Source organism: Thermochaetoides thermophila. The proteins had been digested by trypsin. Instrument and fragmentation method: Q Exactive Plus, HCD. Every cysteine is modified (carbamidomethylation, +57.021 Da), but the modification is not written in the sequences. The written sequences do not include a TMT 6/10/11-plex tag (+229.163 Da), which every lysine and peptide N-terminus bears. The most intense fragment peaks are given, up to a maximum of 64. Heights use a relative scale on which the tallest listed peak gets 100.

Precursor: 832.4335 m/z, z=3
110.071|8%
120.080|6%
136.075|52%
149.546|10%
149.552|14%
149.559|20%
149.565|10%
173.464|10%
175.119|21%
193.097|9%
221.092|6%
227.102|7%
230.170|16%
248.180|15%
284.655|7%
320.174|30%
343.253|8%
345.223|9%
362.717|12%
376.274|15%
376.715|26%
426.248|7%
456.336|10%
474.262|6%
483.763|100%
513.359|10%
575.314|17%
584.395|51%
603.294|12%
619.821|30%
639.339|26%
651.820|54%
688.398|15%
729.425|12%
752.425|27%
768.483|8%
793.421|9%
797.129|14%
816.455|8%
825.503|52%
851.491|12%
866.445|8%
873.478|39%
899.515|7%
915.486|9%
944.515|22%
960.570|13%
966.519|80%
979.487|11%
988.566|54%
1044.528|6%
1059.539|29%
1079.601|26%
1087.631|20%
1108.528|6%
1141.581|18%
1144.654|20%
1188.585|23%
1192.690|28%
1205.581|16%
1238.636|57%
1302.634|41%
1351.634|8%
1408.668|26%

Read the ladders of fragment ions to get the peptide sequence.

The precursor has m/z 832.4335 and charge 3+, which gives a neutral mass of 2494.279 Da.

y ladder (C-terminus first), start = water + proton (19.018):
y1 175.119: +156.101 = R
y3 345.223: +170.104 = a gap consistent with A + V, or G + L/I
y4 474.262: +129.039 = E
y5 575.314: +101.052 = T
y6 688.398: +113.084 = L/I
y7 816.455: +128.057 = Q
y8 873.478: +57.023 = G
y9 944.515: +71.037 = A
y10 1059.539: +115.024 = D
y11 1188.585: +129.046 = E
y12 1351.634: +163.049 = Y
y13 1408.668: +57.034 = G
The last y ion falls 1086.62 short of MH+, which corresponds to an unresolved gap

Series: b; read from: N-terminus; start: a proton (1.007):
b1 343.253: +342.246 = L/I with the terminal +229.16
b2 456.336: +113.083 = L/I
b3 513.359: +57.023 = G
b4 584.395: +71.036 = A
b6 768.483: +184.088 = a gap consistent with P + S
b7 825.503: +57.020 = G
b8 988.566: +163.063 = Y
b9 1087.631: +99.065 = V
b10 1144.654: +57.023 = G

Sequence with mass gaps: LLGA[gap 184.088]GYVGYEDAGQLTE[gap 170.104]R. I and L are not distinguished.

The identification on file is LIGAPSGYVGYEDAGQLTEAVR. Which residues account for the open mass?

Gap 184.088 -> PS (184.085)
Gap 170.104 -> AV (170.106)
Total: 2494.291 Da calculated, 2494.279 Da from the precursor.

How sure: almost certain
Matched peaks: 136.075 imm Y; 175.119 y1; 230.170 cleaved tag; 343.253 b1; 345.223 y3; 456.336 b2; 474.262 y4; 513.359 b3; 575.314 y5; 584.395 b4; 688.398 y6; 768.483 b6; 816.455 y7; 825.503 b7; 873.478 y8; 944.515 y9; 960.570 a8; 988.566 b8; 1059.539 y10; 1087.631 b9; 1144.654 b10; 1188.585 y11; 1351.634 y12; 1408.668 y13
Likely co-fragmented peptide: HSNALVDILPPEADSSIAM[Oxidation]LR (3+), giving 639.339 b4; 752.425 b5; 793.421 y7; 851.491 b6; 966.519 b7; 979.487 y9; 1079.601 b8; 1108.528 y10; 1192.690 b9; 1205.581 y11; 1302.634 y12